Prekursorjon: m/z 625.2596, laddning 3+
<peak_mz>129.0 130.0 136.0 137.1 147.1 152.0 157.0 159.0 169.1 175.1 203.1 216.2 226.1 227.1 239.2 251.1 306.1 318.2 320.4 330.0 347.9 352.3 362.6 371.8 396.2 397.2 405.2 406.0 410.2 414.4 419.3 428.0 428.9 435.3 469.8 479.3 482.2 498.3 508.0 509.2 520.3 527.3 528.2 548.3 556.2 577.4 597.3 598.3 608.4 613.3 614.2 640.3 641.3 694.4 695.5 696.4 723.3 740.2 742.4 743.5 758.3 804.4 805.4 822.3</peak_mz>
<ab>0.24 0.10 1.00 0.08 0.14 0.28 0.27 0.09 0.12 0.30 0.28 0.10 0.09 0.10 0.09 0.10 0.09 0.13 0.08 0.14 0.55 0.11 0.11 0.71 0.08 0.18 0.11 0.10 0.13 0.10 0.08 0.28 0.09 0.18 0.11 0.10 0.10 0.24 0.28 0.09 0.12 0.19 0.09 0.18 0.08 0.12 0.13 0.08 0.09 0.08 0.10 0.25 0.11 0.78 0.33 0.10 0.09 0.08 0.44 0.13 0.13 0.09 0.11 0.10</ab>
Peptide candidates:
* SDDSKSS[Phospho]S[Phospho]PEPVTHLK, very weak
* SDDSKS[Phospho]SS[Phospho]PEPVTHLK, very weak
* SDDS[Phospho]KSSS[Phospho]PEPVTHLK, very weak
* SDDSKS[Phospho]S[Phospho]SPEPVTHLK, very weak
Fragment assignments, assuming the first: {"y1": 147.1, "a2": 175.1, "b2": 203.1, "b3": 318.2, "y6^2": 347.9, "y3": 397.2, "b4": 405.2, "y4": 498.3, "y5": 597.3, "y6": 694.4, "y6 iso1": 695.5, "y7-H2O": 805.4}

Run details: The material is from Mus musculus. MS used: Orbitrap Fusion Lumos. Fragment tolerance: 0.5 m/z.